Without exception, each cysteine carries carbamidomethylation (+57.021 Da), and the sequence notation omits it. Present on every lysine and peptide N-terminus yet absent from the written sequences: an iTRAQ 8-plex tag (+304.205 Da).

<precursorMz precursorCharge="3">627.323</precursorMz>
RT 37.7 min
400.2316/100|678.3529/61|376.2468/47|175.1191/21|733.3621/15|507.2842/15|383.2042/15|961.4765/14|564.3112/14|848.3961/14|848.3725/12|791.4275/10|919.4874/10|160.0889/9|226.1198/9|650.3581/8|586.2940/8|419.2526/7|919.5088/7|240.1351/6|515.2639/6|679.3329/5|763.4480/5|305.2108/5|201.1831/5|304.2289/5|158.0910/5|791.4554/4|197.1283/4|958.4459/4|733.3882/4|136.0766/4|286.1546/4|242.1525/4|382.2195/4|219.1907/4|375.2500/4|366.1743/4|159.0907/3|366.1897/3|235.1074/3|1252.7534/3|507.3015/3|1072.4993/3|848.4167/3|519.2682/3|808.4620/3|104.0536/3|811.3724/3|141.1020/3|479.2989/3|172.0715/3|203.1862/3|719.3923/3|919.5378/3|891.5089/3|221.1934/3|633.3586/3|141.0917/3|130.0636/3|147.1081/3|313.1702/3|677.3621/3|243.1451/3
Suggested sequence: AMGNLQIDFADPQR (confidence 99%)
PTMs: only the fixed ones
Bonds covered: 12 of 13
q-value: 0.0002
Protein match: Guanine nucleotide-binding protein G(i) subunit alpha-2 (Gnai2, P08752)
Residues: 87-100
Protein's organism: Mus musculus
Measured neutral mass: 1878.947 Da
Residues the ladder does not order: P12-Q13
Annotated peaks:
Imm-M	104.0536
y1-17	158.0910
internal-GN	172.0715
y1	175.1191
internal-PQ	226.1198
y2-17	286.1546
intact tag	305.2108
b1	376.2468
y3-18	382.2195
y3-17	383.2042
y3	400.2316
a2	479.2989
b2	507.2842
y4	515.2639
b3	564.3112
y5	586.2940
a4	650.3581
b4	678.3529
y6	733.3621
a5	763.4480
b5	791.4275
y7	848.3961
b6	919.4874
y8	961.4765
y9-17	1072.4993

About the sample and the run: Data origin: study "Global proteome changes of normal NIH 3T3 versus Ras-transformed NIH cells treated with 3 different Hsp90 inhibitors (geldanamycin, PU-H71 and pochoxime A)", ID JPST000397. Source species: Mus musculus. Experimental condition: material: cultured fibroblast cells; time: 24 h treatment; medium: DMEM with 10% fetal bovine serum; mixed in run: normal NIH-3T3 and Ras-transformed NIH-3T3 cells treated with vehicle (DMSO), geldanamycin, PU-H71 or pochoxime A. The proteins underwent trypsin digestion. The spectra were recorded on TripleTOF 5600.